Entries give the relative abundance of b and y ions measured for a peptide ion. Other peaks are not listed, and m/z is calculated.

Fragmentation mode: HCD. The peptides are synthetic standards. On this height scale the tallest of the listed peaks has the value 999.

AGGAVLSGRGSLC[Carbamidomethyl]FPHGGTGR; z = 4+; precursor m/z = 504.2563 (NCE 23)
    129.066,"180" b2
    175.119,"32" y1
    186.087,"121" b3
    257.124,"155" b4
    341.175,"32" y7 2+
    356.193,"87" b5
    390.210,"84" y4
    469.277,"19" b6
    486.905,"73" y14 3+
    515.916,"291" y15 3+
    553.611,"951" y16 3+
    556.309,"16" b7
    584.290,"37" y6
    586.634,"855" y17 3+
    610.313,"222" y18 3+
    629.320,"752" y19 3+
    648.327,"999" y20 3+
    681.343,"41" y7
    773.371,"32" y15 2+

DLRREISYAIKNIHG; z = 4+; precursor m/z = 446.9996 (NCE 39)
    213.098,"999" y2
    229.118,"60" b2
    284.664,"61" y5 2+
    326.182,"114" y3
    335.685,"150" b5 2+
    392.227,"108" b6 2+
    435.743,"560" b7 2+
    440.225,"199" y4
    449.258,"58" b11 3+
    487.272,"105" b12 3+
    517.275,"525" b8 2+
    552.793,"614" b9 2+
    568.320,"230" y5
    609.336,"96" b10 2+
    673.383,"160" b11 2+
    1033.542,"78" b8

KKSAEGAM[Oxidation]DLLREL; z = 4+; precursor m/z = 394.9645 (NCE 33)
    129.102,"209" b2 2+
    132.102,"109" y1
    257.197,"22" b2
    261.145,"16" y2
    265.668,"7" y4 2+
    272.658,"5" b5 2+
    273.806,"13" b8 3+
    301.169,"10" b6 2+
    336.687,"221" b7 2+
    344.229,"9" b3
    410.205,"82" b8 2+
    415.266,"15" b4
    417.246,"405" y3
    467.719,"255" b9 2+
    530.330,"999" y4
    544.309,"46" b5
    601.330,"22" b6
    643.414,"44" y5
    672.367,"103" b7
    758.441,"24" y6
    819.403,"8" b8
    934.430,"11" b9

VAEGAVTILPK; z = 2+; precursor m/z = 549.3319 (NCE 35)
    147.113,"364" y1
    171.113,"999" b2
    244.166,"884" y2
    300.155,"102" b3
    357.177,"92" b4
    357.250,"334" y3
    428.214,"76" b5
    470.334,"114" y4
    527.282,"29" b6
    571.381,"348" y5
    628.330,"48" b7
    670.450,"186" y6
    741.487,"77" y7
    798.508,"418" y8
    927.551,"389" y9
    998.588,"212" y10

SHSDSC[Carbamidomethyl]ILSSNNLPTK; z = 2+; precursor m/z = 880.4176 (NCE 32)
    147.113,"166" y1
    225.098,"999" b2
    248.160,"116" y2
    312.130,"138" b3
    345.213,"813" y3
    427.157,"121" b4
    458.297,"60" y4
    514.189,"75" b5
    572.340,"32" y5
    651.773,"43" b12 2+
    674.220,"125" b6
    686.383,"39" y6
    773.415,"80" y7
    787.304,"181" b7
    836.902,"49" y15 2+
    860.447,"204" y8
    900.388,"142" b8
    973.531,"186" y9
    987.420,"47" b9
    1086.615,"54" y10
    1246.646,"44" y11
    1302.538,"93" b12
    1333.678,"75" y12
    1415.622,"90" b13
    1448.705,"59" y13
    1535.737,"186" y14

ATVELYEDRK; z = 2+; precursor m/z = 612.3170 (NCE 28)
    147.113,"38" y1
    173.092,"310" b2
    272.160,"75" b3
    303.214,"312" y2
    355.677,"17" y5 2+
    401.203,"370" b4
    412.219,"131" y6 2+
    418.241,"203" y3
    476.740,"254" y7 2+
    514.287,"91" b5
    526.275,"688" y8 2+
    539.264,"12" b9 2+
    547.283,"344" y4
    576.798,"294" y9 2+
    677.350,"33" b6
    710.347,"999" y5
    806.393,"44" b7
    823.431,"748" y6
    921.420,"19" b8
    952.473,"769" y7
    1051.542,"298" y8
    1077.521,"33" b9
    1152.589,"13" y9

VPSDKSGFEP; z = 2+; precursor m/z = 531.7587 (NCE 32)
    116.071,"999" y1
    197.128,"116" b2
    399.187,"23" b4
    433.698,"18" y8 2+
    474.227,"43" b9 2+
    482.225,"761" y9 2+
    527.282,"24" b5
    779.357,"65" y7
    818.404,"49" b8
    866.389,"279" y8
    947.447,"206" b9
    963.442,"147" y9

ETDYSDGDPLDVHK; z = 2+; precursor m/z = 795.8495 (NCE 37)
    147.113,"117" y1
    231.098,"53" b2
    284.172,"819" y2
    346.124,"188" b3
    383.240,"300" y3
    498.267,"189" y4
    611.351,"42" y5
    708.404,"999" y6
    880.452,"132" y8
    995.479,"81" y9
    1082.511,"171" y10
    1245.575,"37" y11
    1360.602,"31" y12

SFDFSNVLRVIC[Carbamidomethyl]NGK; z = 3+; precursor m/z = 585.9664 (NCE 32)
    147.113,"107" y1
    204.134,"47" y2
    235.108,"187" b2
    318.177,"36" y3
    350.135,"93" b3
    423.734,"9" y7 2+
    478.208,"72" y4
    480.276,"22" y8 2+
    529.811,"17" y9 2+
    586.832,"67" y10 2+
    591.292,"19" y5
    630.348,"228" y11 2+
    690.360,"17" y6
    703.882,"358" y12 2+
    761.396,"999" y13 2+
    834.930,"36" y14 2+
    846.461,"23" y7
    959.545,"40" y8
    1058.614,"16" y9
    1172.657,"11" y10
    1259.689,"11" y11